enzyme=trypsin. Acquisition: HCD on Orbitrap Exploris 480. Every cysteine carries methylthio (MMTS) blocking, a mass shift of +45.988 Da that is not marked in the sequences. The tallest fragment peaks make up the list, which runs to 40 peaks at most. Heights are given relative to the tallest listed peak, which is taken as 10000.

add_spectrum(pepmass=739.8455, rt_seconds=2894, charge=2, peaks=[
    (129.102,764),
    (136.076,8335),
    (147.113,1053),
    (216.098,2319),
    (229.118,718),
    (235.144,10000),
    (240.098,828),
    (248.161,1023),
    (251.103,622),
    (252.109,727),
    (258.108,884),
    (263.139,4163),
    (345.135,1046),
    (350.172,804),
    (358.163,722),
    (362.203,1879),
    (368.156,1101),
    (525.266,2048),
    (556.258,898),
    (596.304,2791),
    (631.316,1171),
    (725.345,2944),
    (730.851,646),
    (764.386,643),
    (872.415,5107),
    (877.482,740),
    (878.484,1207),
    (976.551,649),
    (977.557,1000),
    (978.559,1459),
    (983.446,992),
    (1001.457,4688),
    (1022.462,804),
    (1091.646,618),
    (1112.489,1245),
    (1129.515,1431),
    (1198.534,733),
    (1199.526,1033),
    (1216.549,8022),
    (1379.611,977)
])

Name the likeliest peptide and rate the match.
VYSQEFEAYNTK
Posterior probability: 99%

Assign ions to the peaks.
129.102 is y1-18 | 136.076 is immonium Y | 147.113 is y1 | 216.098 is internal SQ | 235.144 is a2 | 240.098 is internal QE-18 | 248.161 is y2 | 251.103 is internal YS | 258.108 is internal QE | 263.139 is b2 | 350.172 is b3 | 362.203 is y3 | 525.266 is y4 | 556.258 is y9-18^2 | 596.304 is y5 | 725.345 is y6 | 872.415 is y7 | 983.446 is y8-18 | 1001.457 is y8 | 1112.489 is y9-17 | 1129.515 is y9 | 1198.534 is y10-18 | 1199.526 is y10-17 | 1216.549 is y10 | 1379.611 is y11

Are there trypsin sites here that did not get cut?
Zero.

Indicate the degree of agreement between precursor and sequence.
Since the calculated m/z is 739.8435, the error works out to +2.7 ppm.

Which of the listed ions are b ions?
b2 and b3.